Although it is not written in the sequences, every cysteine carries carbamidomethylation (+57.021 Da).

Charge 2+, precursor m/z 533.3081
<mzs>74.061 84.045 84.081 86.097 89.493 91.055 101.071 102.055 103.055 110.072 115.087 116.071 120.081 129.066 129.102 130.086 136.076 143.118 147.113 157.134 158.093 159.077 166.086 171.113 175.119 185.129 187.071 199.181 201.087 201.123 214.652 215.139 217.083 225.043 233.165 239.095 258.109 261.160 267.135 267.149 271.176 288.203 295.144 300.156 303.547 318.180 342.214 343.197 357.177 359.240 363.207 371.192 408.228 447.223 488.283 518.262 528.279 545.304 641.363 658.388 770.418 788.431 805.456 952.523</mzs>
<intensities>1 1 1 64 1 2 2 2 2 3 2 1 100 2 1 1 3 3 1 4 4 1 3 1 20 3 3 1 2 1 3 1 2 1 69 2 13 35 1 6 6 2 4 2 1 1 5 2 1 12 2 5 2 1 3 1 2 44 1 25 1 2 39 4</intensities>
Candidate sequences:
- LFFIGEAIR (very high)
Molecular formula: C52H80N12O12; Calculated mass: 1064.6019 Da; Precursor mass error: -0.2 ppm; Share of listed intensity explained: 91%; Backbone bonds with an ion: 8 of 8; Protein: Carbamoyl phosphate synthase large chain (carB, P63739); Position in protein: 432-440; Precursor neutral mass: 1064.602 Da
Peak labels:
84.045  imm. E-H2O
86.097  imm. L/I
102.055  imm. E
120.081  imm. F
143.118  int(IG-CO)
157.134  int(AI-CO)
158.093  y1-NH3
159.077  int(GE-CO)
171.113  int(IG)
175.119  y1
185.129  int(AI)
187.071  int(GE)
201.087  int(EA)
233.165  a2
258.109  int(GEA)
261.160  b2
267.149  int(FF-CO)
271.176  y2-NH3
288.203  y2
295.144  int(FF)
300.156  int(IGE)
318.180  int(FIG)
342.214  y3-NH3
359.240  y3
371.192  int(IGEA)
408.228  b3
447.223  int(FIGE)
488.283  y4
528.279  y5-NH3
545.304  y5
641.363  y6-NH3
658.388  y6
788.431  y7-NH3
805.456  y7
952.523  y8

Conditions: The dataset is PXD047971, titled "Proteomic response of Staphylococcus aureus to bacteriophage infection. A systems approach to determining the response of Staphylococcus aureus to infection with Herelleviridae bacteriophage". Derived from Staphylococcus aureus. Sample details: strain: SA191REV (sequence type 239); material: cells; medium: LB. For digestion, trypsin was used. The experiment used Q Exactive HF as its mass spectrometer.